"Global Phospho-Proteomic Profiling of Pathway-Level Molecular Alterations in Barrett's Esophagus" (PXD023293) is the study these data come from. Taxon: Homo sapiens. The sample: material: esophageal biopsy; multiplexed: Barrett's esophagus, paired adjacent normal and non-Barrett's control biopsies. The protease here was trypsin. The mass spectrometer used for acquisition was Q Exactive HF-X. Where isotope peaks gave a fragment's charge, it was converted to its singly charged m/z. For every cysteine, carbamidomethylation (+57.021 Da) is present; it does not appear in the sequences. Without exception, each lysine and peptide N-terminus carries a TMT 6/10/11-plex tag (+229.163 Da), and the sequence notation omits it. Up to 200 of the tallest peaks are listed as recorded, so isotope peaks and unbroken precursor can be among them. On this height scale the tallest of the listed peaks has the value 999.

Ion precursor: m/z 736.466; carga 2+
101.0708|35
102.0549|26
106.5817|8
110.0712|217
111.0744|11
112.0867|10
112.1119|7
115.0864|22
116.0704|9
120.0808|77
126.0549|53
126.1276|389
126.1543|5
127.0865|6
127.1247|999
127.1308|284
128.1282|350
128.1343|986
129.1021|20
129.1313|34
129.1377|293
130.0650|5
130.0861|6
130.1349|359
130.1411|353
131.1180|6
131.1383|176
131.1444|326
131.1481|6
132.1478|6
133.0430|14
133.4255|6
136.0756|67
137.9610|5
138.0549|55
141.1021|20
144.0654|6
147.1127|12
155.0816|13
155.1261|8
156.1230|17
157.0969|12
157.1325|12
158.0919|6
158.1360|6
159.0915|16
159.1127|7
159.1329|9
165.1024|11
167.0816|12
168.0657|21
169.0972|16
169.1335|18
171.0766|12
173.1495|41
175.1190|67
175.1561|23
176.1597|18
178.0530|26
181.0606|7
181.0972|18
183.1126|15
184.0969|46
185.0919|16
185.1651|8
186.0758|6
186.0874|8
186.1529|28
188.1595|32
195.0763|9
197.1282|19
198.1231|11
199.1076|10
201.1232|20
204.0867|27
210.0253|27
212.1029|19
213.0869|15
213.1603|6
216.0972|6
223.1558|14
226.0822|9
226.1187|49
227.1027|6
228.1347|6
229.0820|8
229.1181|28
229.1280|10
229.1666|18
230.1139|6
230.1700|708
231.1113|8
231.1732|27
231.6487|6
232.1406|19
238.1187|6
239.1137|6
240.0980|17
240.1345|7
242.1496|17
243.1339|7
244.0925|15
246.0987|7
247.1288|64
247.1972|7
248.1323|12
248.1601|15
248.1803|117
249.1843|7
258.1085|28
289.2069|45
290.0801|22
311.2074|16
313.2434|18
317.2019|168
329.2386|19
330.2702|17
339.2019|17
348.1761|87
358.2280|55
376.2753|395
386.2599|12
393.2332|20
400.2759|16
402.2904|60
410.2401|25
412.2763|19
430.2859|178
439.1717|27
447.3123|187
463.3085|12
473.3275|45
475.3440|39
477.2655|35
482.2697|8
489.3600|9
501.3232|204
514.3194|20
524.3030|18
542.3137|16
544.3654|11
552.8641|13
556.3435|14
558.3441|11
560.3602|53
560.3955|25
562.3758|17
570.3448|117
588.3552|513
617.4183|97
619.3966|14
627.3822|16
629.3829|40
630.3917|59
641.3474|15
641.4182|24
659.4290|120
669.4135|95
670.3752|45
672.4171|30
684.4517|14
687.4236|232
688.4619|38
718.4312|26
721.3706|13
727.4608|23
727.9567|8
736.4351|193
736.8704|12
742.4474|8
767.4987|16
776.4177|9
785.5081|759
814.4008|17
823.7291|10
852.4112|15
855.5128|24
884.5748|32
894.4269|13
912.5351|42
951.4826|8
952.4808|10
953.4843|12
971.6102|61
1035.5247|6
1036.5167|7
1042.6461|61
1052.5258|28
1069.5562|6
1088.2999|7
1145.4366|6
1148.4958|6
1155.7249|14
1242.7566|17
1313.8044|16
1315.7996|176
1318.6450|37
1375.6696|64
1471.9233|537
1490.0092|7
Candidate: SLASVPAGIAK
Est. probability: 99%
Monoisotopic mass: 1470.9176 Da
Matched intensity: 74%
Bond coverage: 10 of 10
Species: Homo sapiens
Observed mass: 1470.917 Da
Matched peaks:
126.1276 → reporter ion
127.1247 → reporter ion
127.1308 → reporter ion
128.1282 → reporter ion
128.1343 → reporter ion
129.1313 → reporter ion
129.1377 → reporter ion
130.1349 → reporter ion
130.1411 → reporter ion
131.1383 → reporter ion
131.1444 → reporter ion
131.1481 → reporter ion
132.1478 → reporter ion 13C
141.1021 → int. PA-CO
169.0972 → int. PA
169.1335 → int. VP-CO
197.1282 → int. VP
226.1187 → int. PAG
230.1700 → cleaved tag
231.1732 → cleaved tag 13C
242.1496 → int. AGI
289.2069 → a1
317.2019 → b1
339.2019 → int. PAGI
376.2753 → y1
402.2904 → a2
410.2401 → int. PAGIA
412.2763 → b2-H2O
430.2859 → b2
447.3123 → y2
473.3275 → a3
501.3232 → b3
560.3602 → a4
560.3955 → y3
570.3448 → b4-H2O
588.3552 → b4
617.4183 → y4
659.4290 → a5
669.4135 → b5-H2O
687.4236 → b5
688.4619 → y5
727.4608 → prec-H2O 2+
727.9567 → prec-H2O 2+ 13C
785.5081 → y6
855.5128 → b7
884.5748 → y7
912.5351 → b8
971.6102 → y8
1042.6461 → y9
1155.7249 → y10
1471.9233 → prec